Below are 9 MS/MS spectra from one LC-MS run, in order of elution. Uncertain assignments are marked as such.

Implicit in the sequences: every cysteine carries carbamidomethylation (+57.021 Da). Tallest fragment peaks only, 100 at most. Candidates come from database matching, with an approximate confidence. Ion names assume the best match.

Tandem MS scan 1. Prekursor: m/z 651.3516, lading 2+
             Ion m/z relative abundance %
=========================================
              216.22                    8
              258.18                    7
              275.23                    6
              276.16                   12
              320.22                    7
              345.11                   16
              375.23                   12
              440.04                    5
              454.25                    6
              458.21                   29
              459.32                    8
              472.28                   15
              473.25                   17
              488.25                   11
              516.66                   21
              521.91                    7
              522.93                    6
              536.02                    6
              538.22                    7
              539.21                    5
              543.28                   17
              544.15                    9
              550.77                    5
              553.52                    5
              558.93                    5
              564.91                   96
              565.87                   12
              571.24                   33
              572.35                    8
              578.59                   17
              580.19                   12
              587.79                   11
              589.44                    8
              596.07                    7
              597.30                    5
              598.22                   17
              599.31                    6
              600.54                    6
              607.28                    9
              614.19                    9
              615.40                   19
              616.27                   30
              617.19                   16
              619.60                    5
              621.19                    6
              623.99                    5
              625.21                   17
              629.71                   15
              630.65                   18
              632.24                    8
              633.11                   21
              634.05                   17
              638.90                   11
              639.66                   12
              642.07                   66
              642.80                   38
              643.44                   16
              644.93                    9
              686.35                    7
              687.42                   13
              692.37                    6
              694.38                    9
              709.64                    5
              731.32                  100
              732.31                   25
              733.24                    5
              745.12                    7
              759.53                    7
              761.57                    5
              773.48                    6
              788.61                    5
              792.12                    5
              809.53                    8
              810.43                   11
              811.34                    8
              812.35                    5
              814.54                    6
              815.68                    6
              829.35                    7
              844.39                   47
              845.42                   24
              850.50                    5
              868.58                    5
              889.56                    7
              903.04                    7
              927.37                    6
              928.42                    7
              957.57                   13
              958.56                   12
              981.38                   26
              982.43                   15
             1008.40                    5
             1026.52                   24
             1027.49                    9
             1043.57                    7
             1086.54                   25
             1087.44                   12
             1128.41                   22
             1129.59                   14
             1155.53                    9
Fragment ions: 276.16 = y2 +EK, 375.23 = y3 +V, 488.25 = y4 +L, 616.27 = y5 +Q, 731.32 = y6 +N(+0.98), 844.39 = y7 +I, 957.57 = y8 +L, 1086.54 = y9 +E, 345.11 = b3 +SQE, 458.21 = b4 +L, 571.24 = b5 +I, 686.35 = b6 +N(+0.98), 927.37 = b8 +QL, 1026.52 = b9 +V, 1155.53 = b10 +E, 258.18 = y2-H2O, 1008.40 = b9-H2O, 543.28 = a5, 642.07 = precursor-H2O^2, 459.32 = b4+i, 572.35 = b5+i, 617.19 = y5+i, 732.31 = y6+i, 845.42 = y7+i, 1027.49 = b9+i, 1087.44 = y9+i
Possible sequences:
* SQELIN(+0.98)QLVEK (0.95)
Formula: C56H96N14O21 | Intensity explained: 41% | From protein: Phasin family protein (B2M23_01605, A0AAC9QRB7) | Protein positions: 28-38 | Observed mass: 1300.689 Da | Order not fixed by the main ion series: S1-Q2

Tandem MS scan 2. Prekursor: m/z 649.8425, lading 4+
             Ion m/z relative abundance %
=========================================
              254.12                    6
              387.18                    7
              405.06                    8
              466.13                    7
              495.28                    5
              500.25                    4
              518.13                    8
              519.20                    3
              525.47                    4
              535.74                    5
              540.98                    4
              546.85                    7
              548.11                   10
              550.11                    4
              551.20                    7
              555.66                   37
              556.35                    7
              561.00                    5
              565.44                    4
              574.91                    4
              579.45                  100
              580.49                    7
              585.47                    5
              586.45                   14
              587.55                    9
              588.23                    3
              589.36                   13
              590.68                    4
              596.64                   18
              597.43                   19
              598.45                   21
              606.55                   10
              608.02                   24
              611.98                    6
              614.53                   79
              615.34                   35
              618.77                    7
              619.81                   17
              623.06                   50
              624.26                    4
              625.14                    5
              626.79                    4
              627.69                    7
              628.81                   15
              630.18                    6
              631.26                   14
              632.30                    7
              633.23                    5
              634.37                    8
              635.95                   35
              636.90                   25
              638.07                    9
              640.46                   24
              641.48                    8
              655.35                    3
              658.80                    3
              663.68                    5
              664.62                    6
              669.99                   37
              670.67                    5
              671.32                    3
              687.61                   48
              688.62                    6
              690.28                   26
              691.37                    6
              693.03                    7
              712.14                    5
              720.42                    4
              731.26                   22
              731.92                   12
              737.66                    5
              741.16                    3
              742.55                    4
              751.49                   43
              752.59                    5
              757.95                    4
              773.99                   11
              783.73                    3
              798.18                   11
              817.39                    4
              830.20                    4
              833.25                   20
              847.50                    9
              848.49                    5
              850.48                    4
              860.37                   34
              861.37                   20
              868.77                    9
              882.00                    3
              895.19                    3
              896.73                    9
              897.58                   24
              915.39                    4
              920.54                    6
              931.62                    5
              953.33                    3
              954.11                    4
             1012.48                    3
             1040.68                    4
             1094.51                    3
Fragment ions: 405.06 = y3 +EEK, 518.13 = y4 +L, 589.36 = y5 +A, 690.28 = y6 +T, 860.37 = y8 +GI, 931.62 = y9 +A, 1094.51 = y10 +Y, 548.11 = y10^2, 687.61 = b13^2, 751.49 = b14^2 +Q, 833.25 = b15^2 +Y, 555.66 = b15^3, 868.77 = b16^2 +A, 579.45 = b16^3, 598.45 = b17^3 +G, 635.95 = b18^3 +I, 669.99 = b19^3 +T, 731.26 = b21^3 +AL, 691.37 = y6+i
Possible sequences:
* IQGHTISHPSTITQYAGITALEEK via the M+1 peak (0.99)
Formula: C114H183N31O38 | Intensity explained: 39% | Observed mass: 2595.341 Da (M+1 peak) | Order not fixed by the main ion series: I1-T13, E22-K24

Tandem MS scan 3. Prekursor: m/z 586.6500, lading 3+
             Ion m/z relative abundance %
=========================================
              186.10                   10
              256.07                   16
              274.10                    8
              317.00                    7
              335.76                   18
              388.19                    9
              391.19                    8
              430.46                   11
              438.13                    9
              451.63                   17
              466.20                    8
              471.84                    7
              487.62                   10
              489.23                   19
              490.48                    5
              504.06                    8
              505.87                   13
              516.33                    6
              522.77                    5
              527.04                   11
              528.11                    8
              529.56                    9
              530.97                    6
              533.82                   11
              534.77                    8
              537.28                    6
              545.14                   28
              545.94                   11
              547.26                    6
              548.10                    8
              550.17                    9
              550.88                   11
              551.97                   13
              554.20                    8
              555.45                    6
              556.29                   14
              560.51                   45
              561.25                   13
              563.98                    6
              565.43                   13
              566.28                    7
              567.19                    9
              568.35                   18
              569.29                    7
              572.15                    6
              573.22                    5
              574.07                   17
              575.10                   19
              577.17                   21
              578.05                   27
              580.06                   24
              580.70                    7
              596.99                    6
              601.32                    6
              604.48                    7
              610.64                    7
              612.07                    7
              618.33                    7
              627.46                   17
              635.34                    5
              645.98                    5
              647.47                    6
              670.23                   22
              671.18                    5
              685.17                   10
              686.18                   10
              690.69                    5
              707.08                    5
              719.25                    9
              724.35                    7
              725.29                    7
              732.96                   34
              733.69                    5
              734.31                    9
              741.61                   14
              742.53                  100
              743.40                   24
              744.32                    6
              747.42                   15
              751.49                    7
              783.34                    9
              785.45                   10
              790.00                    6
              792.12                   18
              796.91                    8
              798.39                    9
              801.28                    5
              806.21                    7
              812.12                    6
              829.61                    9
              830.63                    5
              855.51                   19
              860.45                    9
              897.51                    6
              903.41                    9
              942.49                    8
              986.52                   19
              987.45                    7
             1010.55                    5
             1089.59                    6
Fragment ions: 388.19 = y3 +IQK, 489.23 = y4 +T, 618.33 = y5 +E, 747.42 = y6 +E, 860.45 = y7 +I, 742.53 = y14^2, 792.12 = y15^2 +V, 274.10 = b3 +SSV, 798.39 = b9, 897.51 = b10 +V, 1010.55 = b11 +I, 505.87 = b11^2, 256.07 = b3-H2O, 732.96 = b15-H2O^2
Possible sequences:
* SSVPPGSSVVIEETIQK via the M+1 peak (0.99)
Formula: C76H129N19O28 | Intensity explained: 23% | Observed mass: 1756.928 Da (M+1 peak) | Order not fixed by the main ion series: P4-V9, I15-K17

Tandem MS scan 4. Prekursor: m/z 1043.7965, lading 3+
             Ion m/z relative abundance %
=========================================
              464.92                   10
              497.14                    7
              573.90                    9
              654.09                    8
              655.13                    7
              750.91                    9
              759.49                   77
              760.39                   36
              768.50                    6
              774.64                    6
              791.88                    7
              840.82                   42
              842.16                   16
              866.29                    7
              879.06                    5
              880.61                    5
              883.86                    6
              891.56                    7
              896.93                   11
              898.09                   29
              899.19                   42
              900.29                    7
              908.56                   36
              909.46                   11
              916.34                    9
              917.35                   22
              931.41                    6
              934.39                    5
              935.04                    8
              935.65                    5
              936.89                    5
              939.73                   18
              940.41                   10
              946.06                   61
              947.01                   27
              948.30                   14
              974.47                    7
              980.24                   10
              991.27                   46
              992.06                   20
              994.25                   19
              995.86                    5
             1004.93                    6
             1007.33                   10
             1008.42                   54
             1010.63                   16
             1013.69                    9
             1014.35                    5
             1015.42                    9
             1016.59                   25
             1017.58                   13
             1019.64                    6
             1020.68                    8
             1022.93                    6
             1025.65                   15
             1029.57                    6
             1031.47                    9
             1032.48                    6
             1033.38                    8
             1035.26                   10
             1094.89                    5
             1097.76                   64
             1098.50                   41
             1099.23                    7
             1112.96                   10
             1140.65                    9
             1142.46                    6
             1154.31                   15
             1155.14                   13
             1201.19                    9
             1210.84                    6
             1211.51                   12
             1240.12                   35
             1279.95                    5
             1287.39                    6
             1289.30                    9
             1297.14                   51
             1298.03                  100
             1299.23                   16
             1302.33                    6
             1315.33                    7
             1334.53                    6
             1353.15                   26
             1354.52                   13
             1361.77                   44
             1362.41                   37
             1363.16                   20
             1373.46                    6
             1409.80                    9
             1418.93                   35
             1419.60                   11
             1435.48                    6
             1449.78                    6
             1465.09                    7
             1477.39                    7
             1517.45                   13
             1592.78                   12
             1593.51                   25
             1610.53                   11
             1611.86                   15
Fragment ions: 464.92 = y8^2, 573.90 = y10^2 +SM, 1517.45 = y13 +PNC, 759.49 = y13^2, 840.82 = y14^2 +Y, 898.09 = y15^2 +N, 1097.76 = y19^2, 1154.31 = y20^2 +I, 1211.51 = y21^2 +N(+0.98), 1240.12 = y22^2 +G, 1297.14 = y23^2 +N, 1361.77 = y24^2 +E, 908.56 = y24^3, 946.06 = y25^3 +L, 934.39 = b8, 1033.38 = b9 +V, 1035.26 = b18^2, 1477.39 = b26^2, 916.34 = b8-H2O, 917.35 = b8-NH3, 1015.42 = b9-H2O, 991.27 = y17^2 or b17^2
Possible sequences:
* EYLENGN(+0.98)IVNSVNYPNCSMGVCNSVHR via the M+2 peak (0.50)
* EYLEN(+0.98)GNIVNSVNYPNCSMGVCNSVHR via the M+2 peak (0.30)
* EYLENGNIVNSVN(+0.98)YPNCSMGVCNSVHR via the M+2 peak (0.05)
* something else (0.15)
Observed mass: 3128.368 Da (M+2 peak)

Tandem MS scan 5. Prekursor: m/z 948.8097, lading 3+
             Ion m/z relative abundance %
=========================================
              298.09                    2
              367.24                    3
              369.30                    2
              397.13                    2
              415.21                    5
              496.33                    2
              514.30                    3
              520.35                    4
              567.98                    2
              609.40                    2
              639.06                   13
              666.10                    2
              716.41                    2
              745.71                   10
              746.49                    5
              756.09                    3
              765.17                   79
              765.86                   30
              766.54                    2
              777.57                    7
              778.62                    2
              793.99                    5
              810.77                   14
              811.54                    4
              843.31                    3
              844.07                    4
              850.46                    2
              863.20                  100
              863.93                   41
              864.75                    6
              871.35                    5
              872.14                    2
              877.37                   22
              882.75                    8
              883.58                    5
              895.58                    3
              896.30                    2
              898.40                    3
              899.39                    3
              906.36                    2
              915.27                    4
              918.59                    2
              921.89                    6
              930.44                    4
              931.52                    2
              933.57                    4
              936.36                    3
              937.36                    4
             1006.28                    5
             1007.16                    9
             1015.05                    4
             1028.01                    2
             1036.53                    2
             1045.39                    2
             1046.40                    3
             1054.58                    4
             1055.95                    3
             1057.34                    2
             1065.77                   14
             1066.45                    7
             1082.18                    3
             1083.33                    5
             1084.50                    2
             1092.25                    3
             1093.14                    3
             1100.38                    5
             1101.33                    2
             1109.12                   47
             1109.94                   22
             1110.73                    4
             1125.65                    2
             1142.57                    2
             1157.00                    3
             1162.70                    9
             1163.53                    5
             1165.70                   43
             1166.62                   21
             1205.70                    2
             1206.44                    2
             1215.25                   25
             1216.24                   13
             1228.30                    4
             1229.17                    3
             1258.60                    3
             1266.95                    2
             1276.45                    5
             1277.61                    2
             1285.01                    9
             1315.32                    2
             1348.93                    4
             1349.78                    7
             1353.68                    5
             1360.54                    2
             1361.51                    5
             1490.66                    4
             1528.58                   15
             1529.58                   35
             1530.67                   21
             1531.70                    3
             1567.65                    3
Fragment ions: 520.35 = y4, 1205.70 = y10, 639.06 = y11^2 +A, 1490.66 = y13 +VD, 745.71 = y13^2, 882.75 = y16^2 +SAD, 1015.05 = y18^2 +QH, 1065.77 = y19^2 +T, 1109.12 = y20^2 +S, 1165.70 = y21^2 +I, 1215.25 = y22^2 +V, 877.37 = y24^3 +TV, 415.21 = b4, 514.30 = b5 +V, 1353.68 = b13, 1567.65 = b15 +VD, 1162.70 = b22^2, 1228.30 = b23^2 +M, 1285.01 = b24^2 +I, 1258.60 = y11-H2O, 298.09 = b3-H2O, 496.33 = b5-H2O, 609.40 = b6-H2O, 810.77 = y22^3 or b16-H2O^2
Possible sequences:
* VDTVVISTQHSADVDAATIREDMIEK via the M+1 peak (0.99)
Formula: C119H199N33O45S | Intensity explained: 30% | From protein: S-adenosylmethionine synthase (metK, A0AAC9QVN8) | Protein positions: 191-216 | Observed mass: 2843.407 Da (M+1 peak) | Order not fixed by the main ion series: V1-D2, T3-V4, Q9-H10, S11-D13, V14-D15, A17-D22, E25-K26

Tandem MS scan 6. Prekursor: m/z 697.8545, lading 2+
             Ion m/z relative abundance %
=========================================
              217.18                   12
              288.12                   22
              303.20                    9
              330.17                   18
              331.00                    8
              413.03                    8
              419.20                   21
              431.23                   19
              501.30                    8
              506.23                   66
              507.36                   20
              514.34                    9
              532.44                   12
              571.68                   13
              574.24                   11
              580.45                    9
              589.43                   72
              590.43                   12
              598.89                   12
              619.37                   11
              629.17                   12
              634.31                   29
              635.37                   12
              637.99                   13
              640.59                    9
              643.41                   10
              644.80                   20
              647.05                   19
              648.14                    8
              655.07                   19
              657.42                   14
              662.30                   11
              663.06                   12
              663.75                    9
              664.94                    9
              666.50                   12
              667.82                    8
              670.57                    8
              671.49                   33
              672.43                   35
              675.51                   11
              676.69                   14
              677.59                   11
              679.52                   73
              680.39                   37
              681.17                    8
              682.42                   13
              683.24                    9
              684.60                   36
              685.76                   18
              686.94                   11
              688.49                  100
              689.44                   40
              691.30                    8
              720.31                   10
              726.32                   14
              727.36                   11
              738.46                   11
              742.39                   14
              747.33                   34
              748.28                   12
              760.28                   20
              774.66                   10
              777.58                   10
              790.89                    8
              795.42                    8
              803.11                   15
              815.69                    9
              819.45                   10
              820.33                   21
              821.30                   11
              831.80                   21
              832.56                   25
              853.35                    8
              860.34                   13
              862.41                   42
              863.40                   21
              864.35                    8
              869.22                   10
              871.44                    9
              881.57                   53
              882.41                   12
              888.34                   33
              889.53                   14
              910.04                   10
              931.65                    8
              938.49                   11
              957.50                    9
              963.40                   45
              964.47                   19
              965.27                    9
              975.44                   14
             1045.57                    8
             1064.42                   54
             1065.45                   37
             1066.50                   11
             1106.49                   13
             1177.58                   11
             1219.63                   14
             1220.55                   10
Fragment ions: 288.12 = y2 +IR, 419.20 = y3 +M, 506.23 = y4 +S, 634.31 = y5 +Q, 747.33 = y6 +L, 862.41 = y7 +D, 963.40 = y8 +T, 1064.42 = y9 +T, 1177.58 = y10 +I, 589.43 = y10^2, 330.17 = b3 +SEI, 431.23 = b4 +T, 760.28 = b7 +TDL, 888.34 = b8 +Q, 975.44 = b9 +S, 1106.49 = b10 +M, 413.03 = b4-H2O, 629.17 = b6-H2O, 688.49 = precursor-H2O^2, 507.36 = y4+i, 635.37 = y5+i, 748.28 = y6+i, 863.40 = y7+i, 889.53 = b8+i, 964.47 = y8+i, 1065.45 = y9+i
Possible sequences:
* SEITTDLQSMIR via the M+1 peak (0.99)
Formula: C57H100N16O22S | Intensity explained: 42% | From protein: Tryptophan synthase alpha chain (trpA, A0A6N3G8R3) | Protein positions: 182-193 | Observed mass: 1393.694 Da (M+1 peak) | Order not fixed by the main ion series: S1-E2, I11-R12

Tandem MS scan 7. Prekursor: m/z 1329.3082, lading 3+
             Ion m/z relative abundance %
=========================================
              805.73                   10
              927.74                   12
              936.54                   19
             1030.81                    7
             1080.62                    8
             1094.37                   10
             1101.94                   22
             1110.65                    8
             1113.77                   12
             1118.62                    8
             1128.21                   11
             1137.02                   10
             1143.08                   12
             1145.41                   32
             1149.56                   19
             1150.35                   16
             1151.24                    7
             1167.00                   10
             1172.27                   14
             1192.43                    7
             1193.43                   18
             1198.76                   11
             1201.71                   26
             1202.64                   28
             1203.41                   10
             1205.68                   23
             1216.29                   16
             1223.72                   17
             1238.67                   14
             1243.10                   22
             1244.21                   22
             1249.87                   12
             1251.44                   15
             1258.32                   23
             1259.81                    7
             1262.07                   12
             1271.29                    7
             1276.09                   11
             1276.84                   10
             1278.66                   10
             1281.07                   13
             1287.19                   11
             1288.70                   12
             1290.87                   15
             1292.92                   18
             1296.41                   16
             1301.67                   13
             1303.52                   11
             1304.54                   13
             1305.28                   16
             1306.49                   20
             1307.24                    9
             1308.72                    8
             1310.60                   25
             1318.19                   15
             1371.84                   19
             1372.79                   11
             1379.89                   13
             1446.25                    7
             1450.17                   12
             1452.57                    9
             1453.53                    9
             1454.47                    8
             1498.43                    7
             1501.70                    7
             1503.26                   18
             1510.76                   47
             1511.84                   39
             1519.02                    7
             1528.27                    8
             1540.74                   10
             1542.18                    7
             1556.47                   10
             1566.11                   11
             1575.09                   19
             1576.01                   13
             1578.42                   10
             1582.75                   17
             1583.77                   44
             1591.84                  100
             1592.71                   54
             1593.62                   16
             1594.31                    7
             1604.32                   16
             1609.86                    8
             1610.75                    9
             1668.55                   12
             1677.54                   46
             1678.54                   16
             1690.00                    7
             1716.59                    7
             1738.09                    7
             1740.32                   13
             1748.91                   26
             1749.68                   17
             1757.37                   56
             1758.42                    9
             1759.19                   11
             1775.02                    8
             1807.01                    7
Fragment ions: 1609.86 = y14, 1145.41 = y20^2, 1201.71 = y21^2 +L, 1258.32 = y22^2 +I, 1371.84 = y24^2 +NI, 1510.76 = y26^2 +N(+0.98)Y, 1677.54 = y29^2 +GIY, 1757.37 = y30^2 +C, 1807.01 = y31^2 +V, 1583.77 = b14, 1450.17 = b25^2, 1501.70 = y26-H2O^2, 1452.57 = b13-H2O, 1591.84 = y14-H2O or y27^2, 1610.75 = y14+i
Possible sequences:
* GAEDVCGIYN(+0.98)YNIILSNTDFDHEKEQNSLGVLVEK via the M+1 peak (0.50)
* GAEDVCGIYNYN(+0.98)IILSNTDFDHEKEQNSLGVLVEK via the M+1 peak (0.15)
* GAEDVCGIYNYNIILSN(+0.98)TDFDHEKEQNSLGVLVEK via the M+1 peak (0.10)
* GAEDVCGIYNYNIILSNTDFDHEKEQN(+0.98)SLGVLVEK via the M+1 peak (0.05)
* something else (0.20)
Observed mass: 3984.903 Da (M+1 peak)

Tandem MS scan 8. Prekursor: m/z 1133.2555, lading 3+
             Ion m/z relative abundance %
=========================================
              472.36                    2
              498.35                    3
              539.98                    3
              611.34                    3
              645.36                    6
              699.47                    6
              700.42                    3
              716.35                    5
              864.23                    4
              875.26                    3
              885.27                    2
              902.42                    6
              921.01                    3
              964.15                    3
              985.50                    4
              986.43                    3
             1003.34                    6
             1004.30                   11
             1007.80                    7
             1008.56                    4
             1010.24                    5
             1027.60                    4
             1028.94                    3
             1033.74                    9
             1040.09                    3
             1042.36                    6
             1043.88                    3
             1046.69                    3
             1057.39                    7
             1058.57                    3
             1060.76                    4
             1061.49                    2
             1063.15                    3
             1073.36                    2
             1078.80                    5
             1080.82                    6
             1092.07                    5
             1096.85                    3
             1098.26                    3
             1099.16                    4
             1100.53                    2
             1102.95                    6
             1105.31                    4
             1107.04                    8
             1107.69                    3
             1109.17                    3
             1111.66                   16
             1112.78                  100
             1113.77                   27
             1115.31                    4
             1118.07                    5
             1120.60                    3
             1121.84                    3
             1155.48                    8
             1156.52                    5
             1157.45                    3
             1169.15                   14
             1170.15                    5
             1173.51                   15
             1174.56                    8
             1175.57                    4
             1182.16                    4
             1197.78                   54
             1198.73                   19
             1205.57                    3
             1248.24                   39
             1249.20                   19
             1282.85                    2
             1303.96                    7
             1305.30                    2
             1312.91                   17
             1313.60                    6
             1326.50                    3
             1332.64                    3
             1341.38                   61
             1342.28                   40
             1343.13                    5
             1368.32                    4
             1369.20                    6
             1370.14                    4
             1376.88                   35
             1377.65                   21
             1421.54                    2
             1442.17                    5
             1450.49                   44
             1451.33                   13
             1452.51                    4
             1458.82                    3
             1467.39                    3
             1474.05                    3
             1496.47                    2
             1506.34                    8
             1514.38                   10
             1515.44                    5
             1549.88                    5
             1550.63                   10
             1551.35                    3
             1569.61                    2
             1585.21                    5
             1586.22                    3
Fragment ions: 1205.57 = y12, 964.15 = y19^2, 1112.78 = y22^2 +PIS, 1169.15 = y23^2 +I, 1197.78 = y24^2 +G, 1248.24 = y25^2 +T, 1312.91 = y26^2 +E, 1341.38 = y27^2 +G, 1376.88 = y28^2 +A, 1450.49 = y29^2 +F, 1514.38 = y30^2 +Q, 1549.88 = y31^2 +A, 1033.74 = y31^3, 498.35 = b5, 645.36 = b6 +F, 716.35 = b7 +A, 902.42 = b9 +GE, 1003.34 = b10 +T, 1173.51 = b12 +GI, 985.50 = b10-H2O, 1174.56 = b12+i
Possible sequences:
* NLAAQFAGETGIPISSLGVIHDNPASAEAIYAAK via the M+1 peak (0.90)
Formula: C151H238N40O49 | Intensity explained: 50% | Observed mass: 3396.745 Da (M+1 peak) | Order not fixed by the main ion series: N1-A3, P13-S15, S16-D22, N23-K34

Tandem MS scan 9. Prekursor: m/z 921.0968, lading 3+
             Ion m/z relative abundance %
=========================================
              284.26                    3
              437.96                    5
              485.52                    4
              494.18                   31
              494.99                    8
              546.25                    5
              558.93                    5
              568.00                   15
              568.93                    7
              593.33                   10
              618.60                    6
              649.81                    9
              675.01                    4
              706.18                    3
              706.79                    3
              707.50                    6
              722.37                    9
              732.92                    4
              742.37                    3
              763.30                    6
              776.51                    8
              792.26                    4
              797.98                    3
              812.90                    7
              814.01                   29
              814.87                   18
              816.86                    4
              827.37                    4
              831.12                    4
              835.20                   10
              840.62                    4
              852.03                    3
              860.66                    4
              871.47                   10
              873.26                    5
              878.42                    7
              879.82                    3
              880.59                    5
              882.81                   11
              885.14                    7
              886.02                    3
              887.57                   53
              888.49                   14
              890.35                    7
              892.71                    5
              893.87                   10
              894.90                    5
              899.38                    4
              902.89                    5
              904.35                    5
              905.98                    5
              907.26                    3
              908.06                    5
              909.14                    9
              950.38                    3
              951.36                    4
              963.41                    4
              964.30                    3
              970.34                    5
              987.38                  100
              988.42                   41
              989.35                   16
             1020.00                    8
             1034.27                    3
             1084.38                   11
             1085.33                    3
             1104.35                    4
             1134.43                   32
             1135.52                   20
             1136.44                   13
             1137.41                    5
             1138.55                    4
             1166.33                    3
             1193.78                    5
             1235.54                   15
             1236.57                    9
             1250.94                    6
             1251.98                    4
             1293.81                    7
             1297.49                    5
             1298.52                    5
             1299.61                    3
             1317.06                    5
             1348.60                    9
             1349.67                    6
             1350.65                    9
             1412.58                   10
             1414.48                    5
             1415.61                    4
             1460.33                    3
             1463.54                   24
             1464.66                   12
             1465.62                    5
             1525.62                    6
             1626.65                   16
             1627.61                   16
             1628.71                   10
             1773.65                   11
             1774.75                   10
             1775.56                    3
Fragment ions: 546.25 = y4, 890.35 = y7 +NTE, 987.38 = y8 +P, 494.18 = y8^2, 1134.43 = y9 +F, 568.00 = y9^2, 1297.49 = y10 +Y, 1412.58 = y11 +D, 706.79 = y11^2, 1525.62 = y12 +I, 763.30 = y12^2, 812.90 = y13^2 +V, 905.98 = y15^2 +GE, 963.41 = y16^2 +D, 1020.00 = y17^2 +L, 1084.38 = y18^2 +E, 1250.94 = y21^2 +VAY, 593.33 = b5, 722.37 = b6 +E, 835.20 = b7 +L, 950.38 = b8 +D, 1235.54 = b11 +GEV, 1348.60 = b12 +I, 1463.54 = b13 +D, 1626.65 = b14 +Y, 814.01 = b14^2, 1773.65 = b15 +F, 887.57 = b15^2, 970.34 = y8-NH3, 988.42 = y8+i, 1135.52 = y9+i, 1236.57 = b11+i, 1298.52 = y10+i, 1349.67 = b12+i, 1464.66 = b13+i, 1627.61 = b14+i, 1774.75 = b15+i
Possible sequences:
* VCVAYELDGEVIDYFPNTEELER via the M+1 peak (0.99)
Formula: C122H182N28O43S | Intensity explained: 62% | From protein: Adenylosuccinate synthetase (purA, A0AAC9QTB4) | Protein positions: 342-364 | Observed mass: 2760.269 Da (M+1 peak) | Order not fixed by the main ion series: V1-C2, V3-Y5, G9-E10, N17-E19, E20-R23

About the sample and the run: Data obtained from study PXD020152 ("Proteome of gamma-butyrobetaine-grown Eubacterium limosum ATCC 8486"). Origin (species): Eubacterium limosum. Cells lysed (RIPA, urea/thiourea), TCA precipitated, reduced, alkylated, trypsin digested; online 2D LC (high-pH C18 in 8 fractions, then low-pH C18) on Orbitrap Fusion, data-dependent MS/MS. The digest was prepared with trypsin. Mass spectrometer used: Orbitrap Fusion. Fragment masses are of low resolution, good to about 0.5 m/z.